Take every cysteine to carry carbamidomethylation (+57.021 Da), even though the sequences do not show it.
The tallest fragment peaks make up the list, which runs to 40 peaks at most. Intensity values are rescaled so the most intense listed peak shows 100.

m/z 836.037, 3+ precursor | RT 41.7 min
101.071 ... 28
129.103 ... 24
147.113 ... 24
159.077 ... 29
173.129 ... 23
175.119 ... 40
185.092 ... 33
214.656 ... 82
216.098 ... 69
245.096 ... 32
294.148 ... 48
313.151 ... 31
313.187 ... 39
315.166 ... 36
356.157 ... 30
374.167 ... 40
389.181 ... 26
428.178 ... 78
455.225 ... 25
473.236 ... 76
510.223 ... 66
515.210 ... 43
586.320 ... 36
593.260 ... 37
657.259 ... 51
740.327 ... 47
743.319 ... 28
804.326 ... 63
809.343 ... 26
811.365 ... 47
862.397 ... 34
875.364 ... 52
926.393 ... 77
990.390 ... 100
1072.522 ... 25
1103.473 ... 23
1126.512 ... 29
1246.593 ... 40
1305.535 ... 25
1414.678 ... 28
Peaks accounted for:
147.113 y1
294.148 y2
510.223 y4
657.259 y5
804.326 y6
875.364 y7
990.390 y8
1103.473 y9
1305.535 y11
809.343 y14++
159.077 b2
374.167 b4
473.236 b5
586.320 b6
129.103 y1-H2O
593.260 y5-CH4SO
740.327 y6-CH4SO
811.365 y7-CH4SO
926.393 y8-CH4SO
1126.512 y10-CH4SO
356.157 b4-H2O
455.225 b5-H2O
185.092 internal SP
216.098 internal SQ
313.151 internal PSQ
315.166 internal SQV
428.178 internal PSQD
515.210 internal PSQDS
101.071 immonium Q
Sequences that fit:
1. ASSQVLSESPSQDSLDAFM[Oxidation]SEM[Oxidation]K, probability 0.99
Molecular formula: C102H164N26O43S2
Backbone bonds with an ion: 14 of 22
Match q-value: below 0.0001
Source protein: Kanadaptin (SLC4A1AP, Q9BWU0)
Organism: Homo sapiens
Residues whose order the peaks leave open: A1-S2, S3-Q4, S7-S9, P10-Q12, D13-S14, S20-E21

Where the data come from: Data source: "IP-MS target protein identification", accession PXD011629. Proteins were digested with trypsin. Frag. method: HCD.